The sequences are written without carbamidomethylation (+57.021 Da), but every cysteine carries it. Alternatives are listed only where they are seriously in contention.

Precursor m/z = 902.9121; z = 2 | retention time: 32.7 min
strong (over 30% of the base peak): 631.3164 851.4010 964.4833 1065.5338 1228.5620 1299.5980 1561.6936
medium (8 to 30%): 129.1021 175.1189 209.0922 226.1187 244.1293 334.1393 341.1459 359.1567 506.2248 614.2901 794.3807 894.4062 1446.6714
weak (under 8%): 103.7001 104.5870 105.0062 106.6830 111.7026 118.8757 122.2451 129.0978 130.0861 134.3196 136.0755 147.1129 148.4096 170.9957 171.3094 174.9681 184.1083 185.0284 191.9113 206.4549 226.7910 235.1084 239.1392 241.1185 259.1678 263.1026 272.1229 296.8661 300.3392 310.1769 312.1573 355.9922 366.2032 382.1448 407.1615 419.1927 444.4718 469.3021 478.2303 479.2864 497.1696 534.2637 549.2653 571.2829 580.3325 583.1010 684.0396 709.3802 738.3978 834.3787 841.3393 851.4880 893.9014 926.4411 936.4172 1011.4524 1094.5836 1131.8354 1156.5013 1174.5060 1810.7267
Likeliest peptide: DKDFAM[Dioxidation]TIGYPGSTNR - very likely, 90%
Calculated monoisotopic mass: 1803.8098 Da; Precursor mass error: -0.1 ppm; Explained intensity: 74%; Cleavages seen: 11 of 15; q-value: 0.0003; Stretches of unproven order: D1-K2, G12-N15
Matched peaks:
175.1189  y1+
534.2637  y5+
631.3164  y6+
794.3807  y7+
851.4010  y8+
964.4833  y9+
1065.5338  y10+
1228.5620  y11+
1299.5980  y12+
1446.6714  y13+
1561.6936  y14+
244.1293  b2+
359.1567  b3+
506.2248  b4+
841.3393  b7+
1011.4524  b9+
1174.5060  b10+
614.2901  y6-NH3+
834.3787  y8-NH3+
226.1187  b2-H2O+
341.1459  b3-H2O+
936.4172  b8-H2O+
1156.5013  b10-H2O+
478.2303  a4+
893.9014  prec-H2O++
894.4062  prec-NH3++
235.1084  internal DF-CO
263.1026  internal DF
334.1393  internal DFA
382.1448  internal FAM[Dioxidation]
497.1696  internal DFAM[Dioxidation]
136.0755  imm(Y)

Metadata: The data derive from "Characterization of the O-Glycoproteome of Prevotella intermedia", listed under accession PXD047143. The sample was prepared from Prevotella intermedia ATCC 25611 = DSM 20706. The sample: strain: ATCC 25611. Peptides were produced with trypsin as the protease. Instrument = Orbitrap Fusion Lumos.